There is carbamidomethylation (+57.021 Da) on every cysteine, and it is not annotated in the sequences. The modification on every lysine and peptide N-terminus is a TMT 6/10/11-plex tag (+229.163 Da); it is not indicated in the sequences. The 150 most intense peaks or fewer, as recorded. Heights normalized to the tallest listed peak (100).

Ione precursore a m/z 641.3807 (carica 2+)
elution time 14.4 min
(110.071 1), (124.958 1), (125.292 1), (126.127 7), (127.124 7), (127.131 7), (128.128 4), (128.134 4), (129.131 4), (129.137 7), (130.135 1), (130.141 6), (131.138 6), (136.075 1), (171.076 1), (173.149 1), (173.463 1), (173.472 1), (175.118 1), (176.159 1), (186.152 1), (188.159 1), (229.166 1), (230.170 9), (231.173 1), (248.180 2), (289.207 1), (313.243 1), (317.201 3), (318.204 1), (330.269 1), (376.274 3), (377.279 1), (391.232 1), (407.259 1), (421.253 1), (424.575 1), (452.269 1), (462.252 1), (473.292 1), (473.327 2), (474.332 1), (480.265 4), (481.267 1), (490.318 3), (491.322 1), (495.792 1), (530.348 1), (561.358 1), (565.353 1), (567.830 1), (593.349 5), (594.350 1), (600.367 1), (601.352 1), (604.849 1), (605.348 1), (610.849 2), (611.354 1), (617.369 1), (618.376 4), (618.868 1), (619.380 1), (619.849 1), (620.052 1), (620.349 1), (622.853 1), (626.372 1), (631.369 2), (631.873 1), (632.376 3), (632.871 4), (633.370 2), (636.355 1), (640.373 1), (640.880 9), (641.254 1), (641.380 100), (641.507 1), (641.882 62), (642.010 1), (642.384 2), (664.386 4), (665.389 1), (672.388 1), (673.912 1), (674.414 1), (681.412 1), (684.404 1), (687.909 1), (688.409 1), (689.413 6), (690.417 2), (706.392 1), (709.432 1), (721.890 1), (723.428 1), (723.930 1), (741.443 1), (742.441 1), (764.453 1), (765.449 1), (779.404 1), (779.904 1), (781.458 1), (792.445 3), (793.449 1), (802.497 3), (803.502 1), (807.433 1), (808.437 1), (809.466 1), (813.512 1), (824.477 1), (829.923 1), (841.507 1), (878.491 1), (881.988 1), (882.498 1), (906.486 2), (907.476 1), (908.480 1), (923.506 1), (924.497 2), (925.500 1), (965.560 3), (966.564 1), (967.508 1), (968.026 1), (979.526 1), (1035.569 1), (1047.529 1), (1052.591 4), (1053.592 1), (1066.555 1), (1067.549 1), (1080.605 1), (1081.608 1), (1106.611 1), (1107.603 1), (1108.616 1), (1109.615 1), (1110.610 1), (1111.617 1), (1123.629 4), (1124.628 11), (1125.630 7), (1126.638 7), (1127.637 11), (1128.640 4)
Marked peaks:
376.274	y1 +K
490.318	y2 +N
618.376	y3 +Q
689.413	y4 +A
802.497	y5 +L
965.560	y6 +Y
317.201	b1 +S
480.265	b2 +Y
593.349	b3 +L
664.386	b4 +A
792.445	b5 +Q
906.486	b6 +N
473.292	y2-NH3
600.367	y3-H2O
601.352	y3-NH3
672.388	y4-NH3
462.252	b2-H2O
289.207	a1
452.269	a2
565.353	a3
764.453	a5
878.491	a6
632.376	p-H2O^2
632.871	p-NH3^2
641.380	p^2
136.075	imm(Y)
230.170	intact tag
126.127	reporter ion
127.124	reporter ion
127.131	reporter ion
128.128	reporter ion
128.134	reporter ion
129.131	reporter ion
129.137	reporter ion
130.135	reporter ion
130.141	reporter ion
131.138	reporter ion
231.173	intact tag+i
318.204	b1+i
377.279	y1+i
481.267	b2+i
491.322	y2+i
594.350	b3+i
619.380	y3+i
633.370	p-NH3^2+i
641.882	p^2+i
642.384	p^2+2i
665.389	b4+i
690.417	y4+i
765.449	a5+i
793.449	b5+i
803.502	y5+i
966.564	y6+i
Likeliest peptide: SYLAQNK (0.99)
Mods: only the fixed ones; Molecular formula: C52[13C]8H98N12[15N]2O16; Precursor mass error: -2.0 ppm; Intensity explained: 73%; Bonds covered: 6 of 6; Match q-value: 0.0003

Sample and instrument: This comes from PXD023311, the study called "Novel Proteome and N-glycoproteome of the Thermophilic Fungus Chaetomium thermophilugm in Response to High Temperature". Derived from Thermochaetoides thermophila. Experimental condition: strain: CGMCC 3.17990; material: mycelium; medium: CCM medium; time: 3 days growth; temperature: 30, 50 and 55 °C mixed in one TMT set; fraction: 18. Protease: trypsin. The mass spectrometer used was Q Exactive Plus, with HCD as the fragmentation method.